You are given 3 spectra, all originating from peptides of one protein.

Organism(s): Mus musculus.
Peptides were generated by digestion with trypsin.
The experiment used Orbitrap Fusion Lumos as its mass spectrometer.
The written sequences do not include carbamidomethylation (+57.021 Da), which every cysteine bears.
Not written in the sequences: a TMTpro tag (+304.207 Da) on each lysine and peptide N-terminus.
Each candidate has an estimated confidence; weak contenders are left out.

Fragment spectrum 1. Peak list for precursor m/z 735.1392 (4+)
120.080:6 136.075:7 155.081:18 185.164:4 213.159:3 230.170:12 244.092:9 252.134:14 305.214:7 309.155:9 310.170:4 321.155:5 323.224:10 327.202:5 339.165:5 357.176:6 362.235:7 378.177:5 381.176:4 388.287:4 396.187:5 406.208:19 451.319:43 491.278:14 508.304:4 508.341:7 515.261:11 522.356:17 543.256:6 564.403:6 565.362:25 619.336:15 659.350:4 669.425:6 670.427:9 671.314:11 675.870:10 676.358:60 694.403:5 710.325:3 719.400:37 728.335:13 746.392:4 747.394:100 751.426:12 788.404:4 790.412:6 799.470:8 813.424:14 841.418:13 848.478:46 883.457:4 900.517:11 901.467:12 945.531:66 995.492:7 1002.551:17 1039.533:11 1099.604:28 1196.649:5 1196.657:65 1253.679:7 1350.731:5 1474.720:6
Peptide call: GEQGAPGPSGFQGLPGPPGPPGEGGK
Chance of being right: 99%
Matched peaks: y1 451.32; y2 508.34; y3 565.36; y4 694.40; y5 751.43; y6 848.48; y7 945.53; y8 1002.55; y9 1099.60; y10 1196.66; y11 1253.68; y12 1350.73; y12++ 675.87; b1 362.24; b2 491.28; b3 619.34; b4 676.36; b5 747.39; b7 901.47; b13 1474.72; b7-H2O 883.46; a5 719.40; int(PG) 155.08; int(GEG) 244.09; int(PGP) 252.13; int(GPPG) 309.16; int(PGPS) 339.17; int(PPGE) 381.18; int(PGPSG) 396.19; int(PGPPG) 406.21; int(PGPSGF) 543.26; imm(F) 120.08; whole tag 305.21

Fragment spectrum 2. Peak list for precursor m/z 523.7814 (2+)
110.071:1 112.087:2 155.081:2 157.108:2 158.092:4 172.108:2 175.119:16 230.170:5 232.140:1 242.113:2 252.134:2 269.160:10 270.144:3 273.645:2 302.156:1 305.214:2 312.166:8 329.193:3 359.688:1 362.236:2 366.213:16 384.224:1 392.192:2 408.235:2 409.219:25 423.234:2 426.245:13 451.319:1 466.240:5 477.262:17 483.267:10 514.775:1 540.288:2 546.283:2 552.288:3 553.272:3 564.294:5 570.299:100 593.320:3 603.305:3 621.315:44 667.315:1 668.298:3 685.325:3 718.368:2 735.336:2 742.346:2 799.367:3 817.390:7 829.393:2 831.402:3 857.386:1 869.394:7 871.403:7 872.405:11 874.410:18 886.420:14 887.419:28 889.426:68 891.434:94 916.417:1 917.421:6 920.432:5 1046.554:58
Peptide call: GDSGPPGR
Chance of being right: 99%
Matched peaks: y1 175.12; y2 232.14; y3 329.19; y4 426.25; y5 483.27; y6 570.30; y7 685.33; b1 362.24; b2 477.26; b3 564.29; b4 621.32; b5 718.37; y1-H2O 157.11; y1-NH3 158.09; y3-NH3 312.17; y4-H2O 408.24; y4-NH3 409.22; y5-NH3 466.24; y6-H2O 552.29; y6-NH3 553.27; y7-H2O 667.32; y7-NH3 668.30; b3-H2O 546.28; b4-H2O 603.31; a4 593.32; precursor-H2O++ 514.78; precursor 1046.55; int(GP) 155.08; int(SGP) 242.11; int(GPP) 252.13; imm(R-NH3) 112.09; whole tag 305.21

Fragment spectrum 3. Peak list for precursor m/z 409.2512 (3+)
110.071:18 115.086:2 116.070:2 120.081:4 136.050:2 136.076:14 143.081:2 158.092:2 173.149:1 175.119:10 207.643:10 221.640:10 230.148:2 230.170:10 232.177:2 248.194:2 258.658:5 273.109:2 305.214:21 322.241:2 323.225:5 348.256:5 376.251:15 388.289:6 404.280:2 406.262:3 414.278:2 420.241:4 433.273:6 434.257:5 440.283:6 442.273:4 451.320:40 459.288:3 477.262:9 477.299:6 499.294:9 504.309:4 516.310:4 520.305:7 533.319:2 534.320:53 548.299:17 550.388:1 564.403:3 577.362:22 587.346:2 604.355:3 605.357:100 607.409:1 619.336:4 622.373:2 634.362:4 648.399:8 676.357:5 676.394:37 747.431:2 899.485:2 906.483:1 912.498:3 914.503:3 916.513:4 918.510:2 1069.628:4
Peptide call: DGAAGVK
Chance of being right: 99%
Matched peaks: y1 451.32; y2 550.39; y3 607.41; b1 420.24; b2 477.26; b3 548.30; b4 619.34; b5 676.36; a3 520.31; whole tag 305.21

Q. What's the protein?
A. Collagen alpha-1(II) chain (Col2a1, P28481).

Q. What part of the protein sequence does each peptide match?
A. GEQGAPGPSGFQGLPGPPGPPGEGGK (654-679), GDSGPPGR (933-940), DGAAGVK (1049-1055).

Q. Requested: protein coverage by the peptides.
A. 41 of 1487 residues (3%).